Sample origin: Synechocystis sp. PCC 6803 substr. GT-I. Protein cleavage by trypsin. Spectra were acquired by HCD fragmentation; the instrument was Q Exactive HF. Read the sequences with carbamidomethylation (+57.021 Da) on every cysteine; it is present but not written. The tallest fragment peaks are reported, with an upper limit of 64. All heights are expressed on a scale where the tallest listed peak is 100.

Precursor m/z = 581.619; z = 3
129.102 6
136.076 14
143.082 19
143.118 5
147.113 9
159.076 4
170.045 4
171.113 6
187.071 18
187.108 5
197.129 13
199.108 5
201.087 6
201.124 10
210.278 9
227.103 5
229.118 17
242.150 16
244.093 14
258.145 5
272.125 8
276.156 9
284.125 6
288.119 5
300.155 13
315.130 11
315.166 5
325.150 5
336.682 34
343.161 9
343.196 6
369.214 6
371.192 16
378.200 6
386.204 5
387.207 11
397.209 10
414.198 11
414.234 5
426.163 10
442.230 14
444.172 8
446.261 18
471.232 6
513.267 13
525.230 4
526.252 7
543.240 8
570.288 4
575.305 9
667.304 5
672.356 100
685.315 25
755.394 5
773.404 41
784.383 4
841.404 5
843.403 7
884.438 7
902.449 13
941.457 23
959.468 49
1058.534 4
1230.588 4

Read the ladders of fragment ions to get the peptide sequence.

Given a precursor m/z of 581.619 and a charge of 3+, the neutral mass equals 1741.835 Da.

y ions, from the C-terminus, starting at water plus a proton (19.018):
y1 147.113: +128.095 = K
y2 276.156: +129.043 = E
y4 446.261: +170.105 = a gap that could be A + V, or G + L/I
y5 575.305: +129.044 = E
y6 672.356: +97.051 = P
y7 773.404: +101.048 = T
y8 902.449: +129.045 = E
y9 959.468: +57.019 = G
y10 1058.534: +99.066 = V
y12 1230.588: +172.054 = a gap that could be D + G
From the end of the y ladder to the whole peptide (MH+): 512.25 = a stretch that the mass alone does not identify

Here is the b series, read from the N-terminus and starting from a proton (1.007):
b2 143.082: +142.075 = maybe A + A
b3 242.150: +99.068 = V
b4 371.192: +129.042 = E
b5 442.230: +71.038 = A
b6 513.267: +71.037 = A
b7 570.288: +57.021 = G
b8 685.315: +115.027 = D
b9 784.383: +99.068 = V
b10 841.404: +57.021 = G

Partial sequence: (142.075 Da)VEAAGDVGETPE(170.105 Da)EK.

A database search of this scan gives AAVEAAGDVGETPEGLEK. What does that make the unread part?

142.075: AA, 142.074 by calculation
170.105: GL, 170.106 by calculation
Peptide mass: 1741.837 Da (calculated).

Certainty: 0.99
Assigned peaks:
| m/z | ion |
|---|---|
| 672.356 | y6 |
| 959.468 | y9 |
| 773.404 | y7 |
| 336.682 | y6 2+ |
| 685.315 | b8 |
| 941.457 | y9-H2O |
| 143.082 | b2 |
| 446.261 | y4 |
| 187.071 | int(GE) |
| 229.118 | int(VE) |
| 371.192 | b4 |
| 242.150 | b3 |
| 442.230 | b5 |
| 244.093 | int(AGD) |
| 902.449 | y8 |
| 300.155 | int(AVE) |
| 513.267 | b6 |
| 387.207 | y7 2+ |
| 315.130 | int(AAGD) |
| 201.124 | int(VE-CO) |
| 397.209 | int(PEGL) |
| 147.113 | y1 |
| 575.305 | y5 |
| 343.161 | int(AGDV) |
| 276.156 | y2 |
| 272.125 | int(EAA) |
| 884.438 | y8-H2O |
| 526.252 | int(PEGLE) |
| 284.125 | int(PEG) |
| 471.232 | y9-H2O 2+ |
| 129.102 | y1-H2O |
| 378.200 | y7-H2O 2+ |
| 343.196 | a4 |
| 201.087 | int(EA) |
| 171.113 | int(AV) |
| 199.108 | int(TP) |
| 258.145 | y2-H2O |
| 414.234 | a5 |
| 841.404 | b10 |
| 667.304 | b8-H2O |
| 143.118 | int(AV-CO) |
| 227.103 | int(PE) |
| 755.394 | y7-H2O |
| 288.119 | int(GET) |
| 159.076 | int(GE-CO) |
| 1058.534 | y10 |
| 570.288 | b7 |
| 1230.588 | y12 |
| 784.383 | b9 |